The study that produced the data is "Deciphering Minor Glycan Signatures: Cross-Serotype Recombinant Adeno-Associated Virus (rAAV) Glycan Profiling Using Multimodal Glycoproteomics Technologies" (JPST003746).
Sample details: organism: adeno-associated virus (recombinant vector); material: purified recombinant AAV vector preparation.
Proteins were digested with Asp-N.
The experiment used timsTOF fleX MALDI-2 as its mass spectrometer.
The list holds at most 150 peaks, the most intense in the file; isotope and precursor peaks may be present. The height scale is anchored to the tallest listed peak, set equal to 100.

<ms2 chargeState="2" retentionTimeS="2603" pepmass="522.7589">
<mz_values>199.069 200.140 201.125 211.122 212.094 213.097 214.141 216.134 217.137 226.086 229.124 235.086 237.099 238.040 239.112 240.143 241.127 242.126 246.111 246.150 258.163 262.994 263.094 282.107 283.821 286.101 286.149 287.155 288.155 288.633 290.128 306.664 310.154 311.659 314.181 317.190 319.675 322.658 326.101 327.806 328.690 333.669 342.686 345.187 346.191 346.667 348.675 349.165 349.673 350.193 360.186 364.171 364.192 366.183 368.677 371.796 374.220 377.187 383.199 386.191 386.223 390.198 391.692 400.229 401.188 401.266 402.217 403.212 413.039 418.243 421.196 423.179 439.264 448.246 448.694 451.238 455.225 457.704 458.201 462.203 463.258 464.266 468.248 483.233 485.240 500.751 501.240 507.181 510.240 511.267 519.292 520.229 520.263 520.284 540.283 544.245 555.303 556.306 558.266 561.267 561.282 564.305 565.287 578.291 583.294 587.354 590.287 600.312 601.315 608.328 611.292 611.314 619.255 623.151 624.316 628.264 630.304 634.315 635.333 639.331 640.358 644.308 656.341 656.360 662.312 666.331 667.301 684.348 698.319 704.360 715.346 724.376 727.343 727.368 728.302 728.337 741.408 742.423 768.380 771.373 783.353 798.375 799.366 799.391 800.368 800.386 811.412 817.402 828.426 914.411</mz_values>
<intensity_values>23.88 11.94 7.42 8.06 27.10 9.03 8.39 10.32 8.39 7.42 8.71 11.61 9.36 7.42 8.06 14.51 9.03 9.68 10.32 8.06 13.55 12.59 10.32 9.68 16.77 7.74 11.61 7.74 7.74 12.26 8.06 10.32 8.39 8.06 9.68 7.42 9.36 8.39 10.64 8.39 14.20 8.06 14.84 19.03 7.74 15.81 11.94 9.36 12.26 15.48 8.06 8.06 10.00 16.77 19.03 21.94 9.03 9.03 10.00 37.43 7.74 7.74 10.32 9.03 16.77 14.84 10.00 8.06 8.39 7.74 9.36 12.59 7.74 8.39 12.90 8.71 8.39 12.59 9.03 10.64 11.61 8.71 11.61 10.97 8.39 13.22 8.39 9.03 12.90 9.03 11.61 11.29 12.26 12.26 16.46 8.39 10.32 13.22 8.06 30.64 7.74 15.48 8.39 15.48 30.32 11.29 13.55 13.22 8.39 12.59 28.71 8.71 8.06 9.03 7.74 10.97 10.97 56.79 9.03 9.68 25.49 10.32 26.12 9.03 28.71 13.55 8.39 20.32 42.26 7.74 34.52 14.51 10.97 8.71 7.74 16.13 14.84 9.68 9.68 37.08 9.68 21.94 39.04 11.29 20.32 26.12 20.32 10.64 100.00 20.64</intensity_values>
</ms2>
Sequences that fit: {"DPVATSMPVQ": "probable, 85%"}
Matched intensity: 11%
Backbone bonds with an ion: 3 of 9
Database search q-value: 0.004
Precursor neutral mass: 1043.503 Da
Residues whose order the peaks leave open: D1-A4, S6-P8, V9-Q10
Matched peaks:
* 246.150 = y2
* 383.199 = b4
* 544.245 = y5-NH3
* 561.267 = y5
* 644.308 = y6-H2O
* 662.312 = y6
* 715.346 = y7-H2O
* 771.373 = a8
* 799.366 = b8
* 800.368 = b8 M+1